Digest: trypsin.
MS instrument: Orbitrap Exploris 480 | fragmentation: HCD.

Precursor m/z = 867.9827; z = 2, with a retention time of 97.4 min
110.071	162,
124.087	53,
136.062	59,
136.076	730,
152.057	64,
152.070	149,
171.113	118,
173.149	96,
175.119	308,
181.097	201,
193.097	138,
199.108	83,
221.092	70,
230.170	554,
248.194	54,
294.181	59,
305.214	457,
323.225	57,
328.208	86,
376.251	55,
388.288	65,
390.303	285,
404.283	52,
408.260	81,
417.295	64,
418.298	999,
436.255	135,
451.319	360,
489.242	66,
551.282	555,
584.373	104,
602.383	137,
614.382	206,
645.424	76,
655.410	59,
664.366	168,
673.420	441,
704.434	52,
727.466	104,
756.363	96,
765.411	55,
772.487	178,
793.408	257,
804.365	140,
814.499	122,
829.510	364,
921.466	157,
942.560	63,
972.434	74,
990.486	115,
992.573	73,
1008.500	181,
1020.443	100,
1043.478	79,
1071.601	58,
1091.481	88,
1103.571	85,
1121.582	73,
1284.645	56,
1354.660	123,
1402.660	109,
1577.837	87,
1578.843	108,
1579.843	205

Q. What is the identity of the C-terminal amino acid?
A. Lysine, K.

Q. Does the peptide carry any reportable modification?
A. Yes, modified as follows: a TMTpro tag on the N-terminus and a TMTpro tag on K9.

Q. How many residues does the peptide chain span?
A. It contains 9 residues.

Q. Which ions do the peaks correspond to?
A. 451.319 -> y1 +K[TMTpro], 614.382 -> y2 +Y, 727.466 -> y3 +L, 814.499 -> y4 +S, 942.560 -> y5 +Q, 1071.601 -> y6 +E, 436.255 -> b1 +[TMTpro]-M, 551.282 -> b2 +D, 664.366 -> b3 +I, 793.408 -> b4 +E, 921.466 -> b5 +Q, 1008.500 -> b6 +S, 1121.582 -> b7 +L, 1284.645 -> b8 +Y, 990.486 -> b6-H2O, 1103.571 -> b7-H2O, 408.260 -> a1, 765.411 -> a4, 136.076 -> immonium Y, 305.214 -> cleaved tag

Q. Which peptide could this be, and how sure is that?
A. [TMTpro]-MDIEQSLYK[TMTpro]
P(correct): 99%
Could also be: n/a

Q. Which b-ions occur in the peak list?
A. b1, b2, b3, b4, b5, b6, b7 and b8.

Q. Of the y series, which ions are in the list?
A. y1, y2, y3, y4, y5 and y6.

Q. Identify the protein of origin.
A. SWI/SNF-related matrix-associated actin-dependent regulator of chromatin subfamily A member 1 (SMARCA1, P28370), residues 708 to 716.

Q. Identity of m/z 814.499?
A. At m/z 814.499: y4, corresponding to the last 4 residues (SLYK), charge 1+.